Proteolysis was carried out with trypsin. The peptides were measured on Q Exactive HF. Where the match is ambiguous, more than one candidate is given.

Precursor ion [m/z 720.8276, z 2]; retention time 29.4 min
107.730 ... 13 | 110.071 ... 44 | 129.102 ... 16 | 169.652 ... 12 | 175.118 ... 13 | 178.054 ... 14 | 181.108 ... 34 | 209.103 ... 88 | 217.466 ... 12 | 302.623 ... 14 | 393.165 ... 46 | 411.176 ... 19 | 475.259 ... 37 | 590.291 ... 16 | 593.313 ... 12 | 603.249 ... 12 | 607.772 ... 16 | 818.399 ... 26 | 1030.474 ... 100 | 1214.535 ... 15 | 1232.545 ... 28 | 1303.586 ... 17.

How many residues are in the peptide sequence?
Residue count: 12.

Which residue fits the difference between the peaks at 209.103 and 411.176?
A gap of 202.073 fits tryptophan (W) with oxidation, residue mass 202.074.

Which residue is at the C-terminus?
Arginine, written R.

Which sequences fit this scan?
{"HAW[Oxidation]PDVEDAQTR": 0.90}

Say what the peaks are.
175.118	y1
475.259	y4
590.291	y5
818.399	y7
1030.474	y9
1232.545	y10
1303.586	y11
209.103	b2
411.176	b3
1214.535	y10-H2O
607.772	y10-H2O²⁺
393.165	b3-H2O
181.108	a2
110.071	imm. H

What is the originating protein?
Nephrocystin 3-like N-terminal domain-containing protein (ASPBRDRAFT_162737, A0A1L9U5M6), residues 1132 to 1143.

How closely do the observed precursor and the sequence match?
Theory gives m/z 720.8288; the error is then -1.6 ppm.

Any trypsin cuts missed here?
It has none.